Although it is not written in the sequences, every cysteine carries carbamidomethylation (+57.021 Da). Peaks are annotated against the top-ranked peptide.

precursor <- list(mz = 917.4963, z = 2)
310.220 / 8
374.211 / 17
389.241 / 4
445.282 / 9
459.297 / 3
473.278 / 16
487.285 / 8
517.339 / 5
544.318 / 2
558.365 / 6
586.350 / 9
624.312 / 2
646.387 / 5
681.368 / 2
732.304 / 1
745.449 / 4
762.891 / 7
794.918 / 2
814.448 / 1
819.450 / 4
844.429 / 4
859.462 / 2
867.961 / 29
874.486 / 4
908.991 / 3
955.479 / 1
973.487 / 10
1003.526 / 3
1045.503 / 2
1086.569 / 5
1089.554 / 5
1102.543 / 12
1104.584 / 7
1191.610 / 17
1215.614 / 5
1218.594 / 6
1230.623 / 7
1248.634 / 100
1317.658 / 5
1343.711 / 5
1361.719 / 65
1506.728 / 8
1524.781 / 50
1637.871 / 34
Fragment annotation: 389.241 = y3; 517.339 = y4; 646.387 = y5; 745.449 = y6; 874.486 = y7; 1003.526 = y8; 1104.584 = y9; 1191.610 = y10; 1248.634 = y11; 1361.719 = y12; 681.368 = y12++; 1524.781 = y13; 762.891 = y13++; 1637.871 = y14; 819.450 = y14++; 867.961 = y15++; 473.278 = b4; 586.350 = b5; 1089.554 = b10; 1317.658 = b12; 844.429 = b15++; 1086.569 = y9-H2O; 1230.623 = y11-H2O; 1343.711 = y12-H2O; 859.462 = y15-NH3++; 445.282 = a4; 558.365 = a5; 908.991 = precursor-NH3++; 374.211 = int. PLY; 544.318 = int. PLYIG
Putative peptide: VPLYIGSTEEVEKLEK
Assignment confidence: 99%
Alternative assignments: none
Mods: none
Molecular formula: C83H136N18O28
Calculated mass: 1832.9771 Da
Explained intensity: 86%
Bonds covered: 14 of 15
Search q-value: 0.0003
Residues the ladder does not order: L14-E15

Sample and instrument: Sample from Arabidopsis thaliana. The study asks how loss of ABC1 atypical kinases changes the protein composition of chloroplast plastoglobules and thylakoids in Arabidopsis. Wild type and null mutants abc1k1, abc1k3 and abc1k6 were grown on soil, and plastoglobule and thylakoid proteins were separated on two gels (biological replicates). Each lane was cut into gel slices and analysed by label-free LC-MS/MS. Recorded for this sample: strain: Col-0; time: 2.5 weeks growth; medium: soil, 16 hour photoperiod. Proteolytic enzyme: trypsin. Acquisition instrument: Q Exactive.